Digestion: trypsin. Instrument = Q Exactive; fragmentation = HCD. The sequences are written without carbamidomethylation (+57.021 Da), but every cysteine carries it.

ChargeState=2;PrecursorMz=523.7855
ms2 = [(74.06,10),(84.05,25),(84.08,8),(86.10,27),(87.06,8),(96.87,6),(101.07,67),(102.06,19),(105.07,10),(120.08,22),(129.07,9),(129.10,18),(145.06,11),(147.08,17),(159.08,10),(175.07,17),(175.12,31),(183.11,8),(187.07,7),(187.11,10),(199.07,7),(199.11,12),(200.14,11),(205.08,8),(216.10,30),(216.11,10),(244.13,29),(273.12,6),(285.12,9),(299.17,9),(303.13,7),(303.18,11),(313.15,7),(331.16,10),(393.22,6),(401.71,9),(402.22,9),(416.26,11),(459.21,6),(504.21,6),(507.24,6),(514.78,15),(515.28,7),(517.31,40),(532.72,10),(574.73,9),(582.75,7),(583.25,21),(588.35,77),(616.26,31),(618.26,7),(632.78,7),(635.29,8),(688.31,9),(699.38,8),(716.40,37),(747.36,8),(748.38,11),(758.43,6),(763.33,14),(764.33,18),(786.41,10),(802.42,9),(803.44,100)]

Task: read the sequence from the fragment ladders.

For precursor m/z 523.7855 and charge 2+: neutral mass 1045.556 Da.

From a start of water plus a proton (19.018), the y ions read from the C-terminal end:
y1 175.12: +156.10 = R
y2 303.18: +128.06 = Q
y3 416.26: +113.08 = L/I
y4 517.31: +101.05 = T
y5 588.35: +71.04 = A
y6 716.40: +128.05 = Q
y7 803.44: +87.04 = S
From the end of the y ladder to the whole peptide (MH+): 243.12 = a gap that fits D + K, or R + S (order open)

The b ladder begins at 1.007 (a proton) and is read from the N-terminus:
b2 145.06: +144.05 = a gap that fits G + S (order open)
b3 244.13: +99.07 = V
b4 331.16: +87.03 = S

From these steps alone: [144.05]VSQATLQR. Read L as L or I.

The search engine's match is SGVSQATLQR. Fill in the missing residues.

SG accounts for the 144.05 gap (calc. 144.053).
The whole peptide comes to 1045.552 Da, against 1045.556 measured.

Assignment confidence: confident, 99%
Identified fragments: 74.06 imm(T); 84.05 imm(Q-NH3); 86.10 imm(L/I); 101.07 imm(Q); 145.06 b2; 175.12 y1; 187.11 internal VS; 216.10 internal SQ; 244.13 b3; 303.18 y2; 313.15 b4-H2O; 331.16 b4; 393.22 y7-H2O^2; 402.22 y7^2; 416.26 y3; 514.78 precursor-H2O^2; 517.31 y4; 588.35 y5; 699.38 y6-NH3; 716.40 y6; 786.41 y7-NH3; 803.44 y7